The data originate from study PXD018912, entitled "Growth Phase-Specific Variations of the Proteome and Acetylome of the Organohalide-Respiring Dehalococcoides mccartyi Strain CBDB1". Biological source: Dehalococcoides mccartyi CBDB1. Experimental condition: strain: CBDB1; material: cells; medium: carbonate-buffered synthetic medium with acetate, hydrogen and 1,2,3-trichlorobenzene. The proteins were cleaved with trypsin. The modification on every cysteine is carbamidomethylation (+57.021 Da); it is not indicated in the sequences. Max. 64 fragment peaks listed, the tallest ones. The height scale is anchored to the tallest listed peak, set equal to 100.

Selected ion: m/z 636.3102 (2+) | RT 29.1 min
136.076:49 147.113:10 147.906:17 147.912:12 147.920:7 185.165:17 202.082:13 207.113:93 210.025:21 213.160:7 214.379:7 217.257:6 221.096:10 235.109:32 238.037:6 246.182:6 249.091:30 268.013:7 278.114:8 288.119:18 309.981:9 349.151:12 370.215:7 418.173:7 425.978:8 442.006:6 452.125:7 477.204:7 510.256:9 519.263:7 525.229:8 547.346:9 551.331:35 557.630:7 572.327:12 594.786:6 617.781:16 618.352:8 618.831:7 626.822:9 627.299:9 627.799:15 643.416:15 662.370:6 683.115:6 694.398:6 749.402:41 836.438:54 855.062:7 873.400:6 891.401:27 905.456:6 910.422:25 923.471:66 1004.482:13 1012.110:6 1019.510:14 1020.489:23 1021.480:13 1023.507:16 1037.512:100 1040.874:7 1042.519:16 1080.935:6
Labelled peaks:
| m/z | ion |
|---|---|
| 147.113 | y1 +K |
| 246.182 | y2 +V |
| 547.346 | y5 +TSL |
| 662.370 | y6 +D |
| 749.402 | y7 +S |
| 836.438 | y8 +S |
| 923.471 | y9 +S |
| 1037.512 | y10 +N |
| 519.263 | y10++ |
| 235.109 | b2 +AY |
| 349.151 | b3 +N |
| 905.456 | y9-H2O |
| 1019.510 | y10-H2O |
| 1020.489 | y10-NH3 |
| 510.256 | y10-H2O++ |
| 418.173 | b4-H2O |
| 207.113 | a2 |
| 627.299 | p-H2O++ |
| 627.799 | p-NH3++ |
| 185.165 | internal LV-CO |
| 202.082 | internal NS |
| 213.160 | internal LV |
| 278.114 | internal YN |
| 136.076 | imm. Y |
Best match: AYNSSSDTSLVK
Reliability: confident
Error: +1.4 ppm | Matched intensity: 57% | Organism: Dehalococcoides mccartyi | Observed mass: 1270.606 Da | Residues whose order the peaks leave open: A1-Y2, T8-L10